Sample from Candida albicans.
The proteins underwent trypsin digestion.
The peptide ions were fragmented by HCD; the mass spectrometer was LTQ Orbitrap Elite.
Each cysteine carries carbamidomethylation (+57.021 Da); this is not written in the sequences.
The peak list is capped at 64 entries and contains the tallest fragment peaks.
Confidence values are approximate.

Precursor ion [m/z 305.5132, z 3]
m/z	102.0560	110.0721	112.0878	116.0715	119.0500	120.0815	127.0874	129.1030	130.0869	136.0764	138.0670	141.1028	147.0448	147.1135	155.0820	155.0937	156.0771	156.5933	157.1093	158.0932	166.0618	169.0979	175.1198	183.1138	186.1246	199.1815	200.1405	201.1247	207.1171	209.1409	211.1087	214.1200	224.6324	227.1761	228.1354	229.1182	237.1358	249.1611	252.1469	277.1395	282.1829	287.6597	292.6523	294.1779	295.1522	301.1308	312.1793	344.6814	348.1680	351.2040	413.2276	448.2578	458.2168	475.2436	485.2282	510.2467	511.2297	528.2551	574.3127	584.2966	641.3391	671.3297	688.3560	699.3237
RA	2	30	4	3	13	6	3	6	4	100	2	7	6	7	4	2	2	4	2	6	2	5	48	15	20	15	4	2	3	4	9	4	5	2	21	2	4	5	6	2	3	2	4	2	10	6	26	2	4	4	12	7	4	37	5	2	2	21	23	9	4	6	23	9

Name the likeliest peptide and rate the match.
ILNVYHR
Confidence in the match: firm, 99%

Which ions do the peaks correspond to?
110.07	immonium H
112.09	immonium R-NH3
136.08	immonium Y
156.59	y2^2
157.11	y1-H2O
158.09	y1-NH3
175.12	y1
186.12	int(NV-CO)
199.18	a2
200.14	int(LN-CO)
214.12	int(NV)
227.18	b2
228.14	int(LN)
287.66	y4^2
295.15	y2-NH3
301.13	int(YH)
312.18	y2
344.68	y5^2
458.22	y3-NH3
475.24	y3
574.31	y4
671.33	y5-NH3
688.36	y5

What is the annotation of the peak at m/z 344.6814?
Peak at m/z 344.6814, assigned y5^2: the last 5 residues (NVYHR), charge 2+.

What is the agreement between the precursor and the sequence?
The deviation from the calculated m/z of 305.5117 is +4.8 ppm.